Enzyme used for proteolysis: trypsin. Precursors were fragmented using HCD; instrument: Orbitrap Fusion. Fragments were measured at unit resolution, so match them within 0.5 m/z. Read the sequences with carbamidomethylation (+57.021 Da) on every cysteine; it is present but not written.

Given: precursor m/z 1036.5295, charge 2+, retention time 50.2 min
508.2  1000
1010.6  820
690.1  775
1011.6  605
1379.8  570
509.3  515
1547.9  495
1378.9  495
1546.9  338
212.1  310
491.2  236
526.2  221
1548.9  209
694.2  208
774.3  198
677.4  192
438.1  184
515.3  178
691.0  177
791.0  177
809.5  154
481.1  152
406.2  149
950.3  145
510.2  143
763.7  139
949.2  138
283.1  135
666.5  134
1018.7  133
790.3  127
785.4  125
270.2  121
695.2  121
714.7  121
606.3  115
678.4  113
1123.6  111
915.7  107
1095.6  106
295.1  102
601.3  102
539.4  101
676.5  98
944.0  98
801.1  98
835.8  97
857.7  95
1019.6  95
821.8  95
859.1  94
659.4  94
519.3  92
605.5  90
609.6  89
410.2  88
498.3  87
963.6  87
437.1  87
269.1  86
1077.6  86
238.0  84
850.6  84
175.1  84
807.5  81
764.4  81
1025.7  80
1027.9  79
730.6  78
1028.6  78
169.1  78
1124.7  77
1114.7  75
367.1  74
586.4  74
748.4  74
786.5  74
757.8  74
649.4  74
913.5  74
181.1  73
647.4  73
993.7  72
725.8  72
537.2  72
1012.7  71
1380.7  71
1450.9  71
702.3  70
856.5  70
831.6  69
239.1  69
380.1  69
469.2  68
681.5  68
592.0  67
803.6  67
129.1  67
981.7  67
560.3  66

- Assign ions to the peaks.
  508.2 [b6-H2O], 1010.6 [y11], 690.1 [y15^2], 1011.6 [y11 iso1], 1378.9 [y15], 1546.9 [y17], 526.2 [b6], 694.2 [b8], 774.3 [b9-NH3], 677.4 [b8-NH3], 438.1 [b5-NH3], 515.3 [y5], 809.5 [y18^2], 666.5 [a8], 785.4 [y8], 695.2 [b8 iso1], 606.3 [b7-NH3], 1123.6 [y12], 676.5 [b8-H2O], 605.5 [b7-H2O], 498.3 [a6 or y5-NH3], 437.1 [b5-H2O], 175.1 [y1], 169.1 [b2-H2O], 1124.7 [y12 iso1], 786.5 [y8 iso1], 913.5 [y10], 856.5 [y9]

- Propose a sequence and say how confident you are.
  #1 EGGPNAPAPGTLPGAAAQGPVSR (confident, 99%)

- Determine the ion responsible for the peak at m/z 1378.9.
  Peak m/z 1378.9 -> y15: the last 15 residues (PGTLPGAAAQGPVSR), charge 1+.